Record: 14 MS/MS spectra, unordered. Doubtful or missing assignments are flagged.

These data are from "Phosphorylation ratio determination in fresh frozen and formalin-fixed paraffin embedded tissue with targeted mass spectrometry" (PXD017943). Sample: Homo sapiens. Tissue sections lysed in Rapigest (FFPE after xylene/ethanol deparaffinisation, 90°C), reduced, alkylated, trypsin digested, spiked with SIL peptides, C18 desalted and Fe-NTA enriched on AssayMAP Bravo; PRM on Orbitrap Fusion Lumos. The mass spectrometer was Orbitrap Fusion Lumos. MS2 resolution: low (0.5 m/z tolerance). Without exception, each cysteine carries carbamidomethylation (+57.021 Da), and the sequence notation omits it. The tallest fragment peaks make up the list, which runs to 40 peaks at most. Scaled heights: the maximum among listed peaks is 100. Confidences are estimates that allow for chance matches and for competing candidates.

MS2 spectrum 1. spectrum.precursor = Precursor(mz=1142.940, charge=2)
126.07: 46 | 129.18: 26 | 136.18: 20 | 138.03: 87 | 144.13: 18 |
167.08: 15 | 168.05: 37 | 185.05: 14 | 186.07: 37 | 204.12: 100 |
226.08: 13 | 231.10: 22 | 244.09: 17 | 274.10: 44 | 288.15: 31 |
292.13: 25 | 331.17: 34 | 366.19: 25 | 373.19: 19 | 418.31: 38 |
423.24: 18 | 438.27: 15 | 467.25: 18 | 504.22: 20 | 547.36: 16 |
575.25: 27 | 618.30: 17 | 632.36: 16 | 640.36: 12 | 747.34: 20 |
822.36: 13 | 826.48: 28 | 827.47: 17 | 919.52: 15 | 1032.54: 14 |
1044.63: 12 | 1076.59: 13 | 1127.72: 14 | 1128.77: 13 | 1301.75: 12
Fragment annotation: none
Match: no peptide assigned

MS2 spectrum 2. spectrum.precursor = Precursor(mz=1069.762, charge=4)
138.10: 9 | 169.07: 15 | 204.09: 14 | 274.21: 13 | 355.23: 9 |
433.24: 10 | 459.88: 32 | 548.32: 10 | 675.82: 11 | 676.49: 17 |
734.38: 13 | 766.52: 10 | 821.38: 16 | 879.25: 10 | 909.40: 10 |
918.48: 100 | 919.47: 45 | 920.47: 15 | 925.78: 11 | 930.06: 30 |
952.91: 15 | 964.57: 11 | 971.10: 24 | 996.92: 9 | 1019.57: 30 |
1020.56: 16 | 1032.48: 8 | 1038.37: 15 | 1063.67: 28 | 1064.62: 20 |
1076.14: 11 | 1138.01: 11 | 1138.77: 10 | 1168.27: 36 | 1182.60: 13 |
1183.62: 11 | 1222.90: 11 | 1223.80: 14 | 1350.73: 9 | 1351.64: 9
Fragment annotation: none
Match: not identified

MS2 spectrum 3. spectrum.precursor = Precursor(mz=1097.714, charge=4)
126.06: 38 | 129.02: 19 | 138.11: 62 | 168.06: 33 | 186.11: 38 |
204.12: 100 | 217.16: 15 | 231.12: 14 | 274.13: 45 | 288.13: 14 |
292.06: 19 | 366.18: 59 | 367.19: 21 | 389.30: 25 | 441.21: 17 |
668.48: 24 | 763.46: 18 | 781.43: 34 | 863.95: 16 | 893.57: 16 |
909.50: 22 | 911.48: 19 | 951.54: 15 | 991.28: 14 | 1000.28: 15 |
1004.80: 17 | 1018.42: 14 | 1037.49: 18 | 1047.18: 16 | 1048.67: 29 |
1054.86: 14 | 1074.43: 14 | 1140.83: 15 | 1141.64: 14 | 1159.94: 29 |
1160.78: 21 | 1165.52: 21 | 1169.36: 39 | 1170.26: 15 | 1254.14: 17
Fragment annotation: none
Match: not identified

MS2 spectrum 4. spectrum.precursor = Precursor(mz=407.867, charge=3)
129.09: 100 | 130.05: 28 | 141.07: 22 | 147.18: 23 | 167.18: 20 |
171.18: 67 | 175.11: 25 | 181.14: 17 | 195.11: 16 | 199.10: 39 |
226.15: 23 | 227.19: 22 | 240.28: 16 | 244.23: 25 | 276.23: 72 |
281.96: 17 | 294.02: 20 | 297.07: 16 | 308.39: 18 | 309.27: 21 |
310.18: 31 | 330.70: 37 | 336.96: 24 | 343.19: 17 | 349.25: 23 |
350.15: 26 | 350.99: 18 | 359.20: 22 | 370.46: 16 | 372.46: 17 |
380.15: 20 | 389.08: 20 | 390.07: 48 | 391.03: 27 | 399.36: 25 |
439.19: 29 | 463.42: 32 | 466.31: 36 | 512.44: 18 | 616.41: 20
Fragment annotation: y1 +R at 175.11 | y2 +T at 276.23 | y5 +PKD at 616.41 | y6²⁺ +T[+79.9663] at 399.36 | y8²⁺ +PE at 512.44 | b2 +VV at 199.10 | b2-H2O at 181.14 | a2 at 171.18 | y8-H3PO4²⁺ or y7²⁺ at 463.42
Match: VVPET[+79.9663]PKDTR
Posterior probability: 0.99
Other candidates: none close

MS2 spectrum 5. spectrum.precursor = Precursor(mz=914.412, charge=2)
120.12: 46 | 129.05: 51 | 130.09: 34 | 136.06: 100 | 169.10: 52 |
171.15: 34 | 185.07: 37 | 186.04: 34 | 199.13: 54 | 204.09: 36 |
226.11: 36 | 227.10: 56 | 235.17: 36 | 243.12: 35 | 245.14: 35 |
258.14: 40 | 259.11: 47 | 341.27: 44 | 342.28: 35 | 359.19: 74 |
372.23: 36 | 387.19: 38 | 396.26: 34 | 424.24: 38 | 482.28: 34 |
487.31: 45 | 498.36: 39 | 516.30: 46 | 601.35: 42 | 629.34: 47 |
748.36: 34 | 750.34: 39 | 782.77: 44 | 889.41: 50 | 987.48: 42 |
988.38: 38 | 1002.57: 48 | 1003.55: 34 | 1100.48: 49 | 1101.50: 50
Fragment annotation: y3 +PSR at 359.19 | y8 at 987.48 | y9 +L at 1100.48 | b3 +SGL at 258.14 | b4 +E at 387.19 | b5 +E at 516.30 | b6 +L at 629.34 | y8-H3PO4 at 889.41 | y9-H3PO4 at 1002.57 | y10-H3PO4 at 1101.50 | a6 at 601.35 | y9-H3PO4+i at 1003.55
Match: SGLEELVLSEMNS[+79.9663]PSR
Posterior probability: 0.85
Other candidates: none close

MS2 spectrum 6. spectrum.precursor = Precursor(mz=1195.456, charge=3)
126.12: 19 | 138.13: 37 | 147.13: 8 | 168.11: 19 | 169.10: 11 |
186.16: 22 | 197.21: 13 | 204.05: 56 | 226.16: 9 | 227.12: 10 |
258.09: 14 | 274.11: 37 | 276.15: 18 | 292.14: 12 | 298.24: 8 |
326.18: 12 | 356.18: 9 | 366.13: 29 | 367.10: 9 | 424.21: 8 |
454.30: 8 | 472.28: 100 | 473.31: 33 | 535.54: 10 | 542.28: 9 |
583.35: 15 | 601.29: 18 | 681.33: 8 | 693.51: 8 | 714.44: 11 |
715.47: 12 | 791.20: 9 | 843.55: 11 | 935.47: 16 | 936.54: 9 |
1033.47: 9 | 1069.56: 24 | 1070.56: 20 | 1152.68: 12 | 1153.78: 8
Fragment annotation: none
Match: unidentified

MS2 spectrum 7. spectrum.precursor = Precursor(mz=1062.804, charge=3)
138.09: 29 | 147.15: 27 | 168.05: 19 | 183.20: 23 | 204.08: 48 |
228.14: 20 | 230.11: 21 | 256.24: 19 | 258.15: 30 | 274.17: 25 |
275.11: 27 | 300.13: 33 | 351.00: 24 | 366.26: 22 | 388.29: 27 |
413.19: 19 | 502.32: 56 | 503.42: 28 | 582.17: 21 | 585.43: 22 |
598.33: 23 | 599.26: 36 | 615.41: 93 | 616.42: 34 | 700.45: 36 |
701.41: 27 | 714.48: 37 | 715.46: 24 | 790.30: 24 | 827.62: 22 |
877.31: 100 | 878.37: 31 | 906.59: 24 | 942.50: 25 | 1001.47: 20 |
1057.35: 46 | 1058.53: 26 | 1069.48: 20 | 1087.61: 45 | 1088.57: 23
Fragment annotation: y1 +K at 147.15 | y2 +Q at 275.11 | y2²⁺ at 138.09 | y3 +L at 388.29 | y4 +N at 502.32 | y5 +L at 615.41 | y6 +V at 714.48 | y7 +L at 827.62 | y8 +D at 942.50 | b3 +SPD at 300.13 | b4 +L at 413.19 | b6 +GE at 599.26 | b8 +YD at 877.31 | b10 +PL at 1087.61 | y2-NH3 at 258.15 | y5-NH3 at 598.33 | b10-H2O at 1069.48 | y5+i at 616.42 | b8+i at 878.37 | b10+i at 1088.57
Match: SPDLGEYDPLTQADSDES[+79.9663]EDDLVLNLQK
Posterior probability: 0.45
Other candidates: SPDLGEYDPLTQADS[+79.9663]DESEDDLVLNLQK (0.35); SPDLGEYDPLT[+79.9663]QADSDESEDDLVLNLQK (0.20)
The doubt is over which residue is modified.

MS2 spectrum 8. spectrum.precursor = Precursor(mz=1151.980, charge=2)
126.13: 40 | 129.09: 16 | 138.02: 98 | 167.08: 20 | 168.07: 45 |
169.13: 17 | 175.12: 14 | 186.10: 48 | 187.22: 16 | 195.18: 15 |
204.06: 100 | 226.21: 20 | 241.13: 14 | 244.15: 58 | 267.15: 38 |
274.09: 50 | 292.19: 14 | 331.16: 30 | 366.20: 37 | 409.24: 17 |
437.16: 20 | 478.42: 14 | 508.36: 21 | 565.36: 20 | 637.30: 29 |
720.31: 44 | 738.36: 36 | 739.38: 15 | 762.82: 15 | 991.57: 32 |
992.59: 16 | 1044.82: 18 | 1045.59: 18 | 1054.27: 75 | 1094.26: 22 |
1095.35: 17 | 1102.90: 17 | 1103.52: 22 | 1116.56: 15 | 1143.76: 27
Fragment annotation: y2 +PK at 244.15 | y3 +S at 331.16 | y4 +F at 478.42 | y5 +S at 565.36 | b2 +HE at 267.15 | b4 +GL at 437.16 | b5 +A at 508.36 | b6 +E at 637.30 | b7 +T at 738.36 | y1-H2O at 129.09 | y2-H2O at 226.21 | b7-H2O at 720.31 | a4 at 409.24 | precursor-H3PO4²⁺ at 1102.90 | b7+i at 739.38
Match: HEGLAETPETS[+79.9663]PES[+79.9663]LSFSPK
Posterior probability: 0.25
Other candidates: HEGLAET[+79.9663]PETS[+79.9663]PESLSFSPK (0.25); HEGLAETPET[+79.9663]SPES[+79.9663]LSFSPK (0.10); HEGLAETPET[+79.9663]S[+79.9663]PESLSFSPK (0.10)
The doubt is over which residue is modified.

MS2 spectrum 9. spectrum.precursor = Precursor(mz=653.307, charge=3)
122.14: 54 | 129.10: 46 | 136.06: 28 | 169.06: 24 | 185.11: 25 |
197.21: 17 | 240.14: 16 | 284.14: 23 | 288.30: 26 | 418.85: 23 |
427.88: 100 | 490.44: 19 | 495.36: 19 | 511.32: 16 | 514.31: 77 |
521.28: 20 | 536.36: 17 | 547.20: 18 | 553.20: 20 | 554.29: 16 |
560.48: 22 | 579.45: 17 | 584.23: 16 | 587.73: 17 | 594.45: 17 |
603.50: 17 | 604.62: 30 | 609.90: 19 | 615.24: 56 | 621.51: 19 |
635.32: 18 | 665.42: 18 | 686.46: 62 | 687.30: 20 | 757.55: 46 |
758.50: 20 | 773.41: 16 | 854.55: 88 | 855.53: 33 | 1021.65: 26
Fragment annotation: none
Match: unassigned

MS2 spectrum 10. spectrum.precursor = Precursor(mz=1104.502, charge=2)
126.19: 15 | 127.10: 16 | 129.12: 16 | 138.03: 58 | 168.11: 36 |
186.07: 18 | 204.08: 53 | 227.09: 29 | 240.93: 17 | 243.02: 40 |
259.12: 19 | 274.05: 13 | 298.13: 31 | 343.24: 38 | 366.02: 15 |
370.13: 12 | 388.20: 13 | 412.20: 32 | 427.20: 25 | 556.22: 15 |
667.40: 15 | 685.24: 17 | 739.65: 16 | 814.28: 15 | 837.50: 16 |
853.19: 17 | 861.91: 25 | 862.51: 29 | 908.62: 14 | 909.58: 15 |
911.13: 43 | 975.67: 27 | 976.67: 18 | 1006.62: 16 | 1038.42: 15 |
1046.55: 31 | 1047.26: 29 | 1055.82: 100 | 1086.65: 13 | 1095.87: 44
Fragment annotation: y3 +PVK at 343.24 | y7 at 837.50 | y8 +A at 908.62 | y16²⁺ at 911.13 | y17²⁺ +E at 975.67 | b2 +EE at 259.12 | b3 +E at 388.20 | b6 +PEA at 685.24 | b7 +E at 814.28 | y1-H2O at 129.12 | y4-H3PO4 at 412.20 | y7-H3PO4 at 739.65 | y9-H3PO4 at 909.58 | b2-H2O at 240.93 | b3-H2O at 370.13 | b6-H2O at 667.40 | precursor-H3PO4²⁺ at 1055.82 | precursor-H2O²⁺ at 1095.87
Match: EEEPEAEEEEVAAKKS[+79.9663]PVK
Posterior probability: 0.99
Other candidates: none close

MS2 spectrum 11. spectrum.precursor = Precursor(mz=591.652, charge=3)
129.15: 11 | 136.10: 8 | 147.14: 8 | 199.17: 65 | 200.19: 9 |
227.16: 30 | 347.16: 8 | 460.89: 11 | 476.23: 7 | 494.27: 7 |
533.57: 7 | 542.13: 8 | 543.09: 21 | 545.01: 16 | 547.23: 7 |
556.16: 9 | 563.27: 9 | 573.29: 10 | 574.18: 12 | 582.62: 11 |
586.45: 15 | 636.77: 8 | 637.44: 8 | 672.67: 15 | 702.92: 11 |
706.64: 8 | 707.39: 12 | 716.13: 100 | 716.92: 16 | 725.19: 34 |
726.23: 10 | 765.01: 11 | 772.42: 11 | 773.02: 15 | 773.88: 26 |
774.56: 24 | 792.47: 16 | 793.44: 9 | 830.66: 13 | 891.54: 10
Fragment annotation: none
Match: no peptide assigned

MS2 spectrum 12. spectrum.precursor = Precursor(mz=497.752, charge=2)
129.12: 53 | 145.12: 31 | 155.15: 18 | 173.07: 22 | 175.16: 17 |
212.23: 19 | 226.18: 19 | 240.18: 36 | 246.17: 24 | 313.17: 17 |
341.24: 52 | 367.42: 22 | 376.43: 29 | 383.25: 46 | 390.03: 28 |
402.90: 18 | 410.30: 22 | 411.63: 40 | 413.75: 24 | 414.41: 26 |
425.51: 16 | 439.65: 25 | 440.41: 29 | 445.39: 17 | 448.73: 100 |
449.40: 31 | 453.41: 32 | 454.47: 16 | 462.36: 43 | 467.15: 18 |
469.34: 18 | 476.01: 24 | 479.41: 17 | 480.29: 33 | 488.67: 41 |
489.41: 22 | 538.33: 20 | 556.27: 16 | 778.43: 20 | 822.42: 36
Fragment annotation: y3 +PPK at 341.24 | b2 +SG at 145.12 | b3 +T at 246.17 | y1-H2O at 129.12 | y2-H2O at 226.18 | y4-H3PO4 at 410.30 | y5-H3PO4 at 538.33 | b5-H2O at 469.34 | b6-H3PO4 at 556.27 | precursor-H3PO4²⁺ at 448.73 | precursor-H2O²⁺ at 488.67
Match: SGTLKS[+79.9663]PPK
Posterior probability: 0.98
Other candidates: none close

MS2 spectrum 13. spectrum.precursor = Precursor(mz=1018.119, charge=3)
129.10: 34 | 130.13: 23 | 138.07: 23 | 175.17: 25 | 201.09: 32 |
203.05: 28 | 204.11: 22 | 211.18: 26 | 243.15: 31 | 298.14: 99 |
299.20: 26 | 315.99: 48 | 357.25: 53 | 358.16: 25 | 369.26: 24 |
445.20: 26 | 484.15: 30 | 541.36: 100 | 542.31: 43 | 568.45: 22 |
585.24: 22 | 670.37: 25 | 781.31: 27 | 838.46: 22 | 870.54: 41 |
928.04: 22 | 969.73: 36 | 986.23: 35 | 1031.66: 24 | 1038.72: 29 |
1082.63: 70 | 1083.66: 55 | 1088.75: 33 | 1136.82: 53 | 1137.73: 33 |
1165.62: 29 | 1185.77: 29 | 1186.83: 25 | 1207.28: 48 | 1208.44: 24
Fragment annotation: none
Match: not identified

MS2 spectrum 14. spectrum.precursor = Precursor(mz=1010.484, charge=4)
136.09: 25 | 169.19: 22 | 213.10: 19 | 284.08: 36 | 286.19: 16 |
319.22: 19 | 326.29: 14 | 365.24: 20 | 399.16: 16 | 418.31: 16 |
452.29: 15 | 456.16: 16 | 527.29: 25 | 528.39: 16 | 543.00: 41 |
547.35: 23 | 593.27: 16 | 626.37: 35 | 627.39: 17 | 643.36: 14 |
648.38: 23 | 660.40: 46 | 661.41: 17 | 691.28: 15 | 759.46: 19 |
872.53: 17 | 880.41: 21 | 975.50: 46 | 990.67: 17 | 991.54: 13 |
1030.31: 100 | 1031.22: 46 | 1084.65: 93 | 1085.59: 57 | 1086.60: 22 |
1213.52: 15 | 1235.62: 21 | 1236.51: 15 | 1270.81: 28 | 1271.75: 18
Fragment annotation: none
Match: not identified